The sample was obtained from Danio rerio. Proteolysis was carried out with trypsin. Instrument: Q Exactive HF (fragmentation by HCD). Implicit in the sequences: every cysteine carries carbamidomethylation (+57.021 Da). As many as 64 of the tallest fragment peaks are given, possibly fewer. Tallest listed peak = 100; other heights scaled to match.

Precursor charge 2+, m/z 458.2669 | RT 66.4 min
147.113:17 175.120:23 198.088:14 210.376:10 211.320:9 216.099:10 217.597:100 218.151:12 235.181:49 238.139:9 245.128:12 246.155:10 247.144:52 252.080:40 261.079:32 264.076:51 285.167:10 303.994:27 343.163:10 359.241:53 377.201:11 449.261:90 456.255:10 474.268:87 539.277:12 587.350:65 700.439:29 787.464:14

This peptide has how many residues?
It has 8 residues.

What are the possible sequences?
QSLLDLAR
Probability: 0.99

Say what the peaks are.
175.120 y1; 198.088 b2-H2O; 216.099 b2; 246.155 y2; 359.241 y3; 449.261 precursor-H2O²⁺; 456.255 y4-H2O; 474.268 y4; 539.277 b5-H2O; 587.350 y5; 700.439 y6; 787.464 y7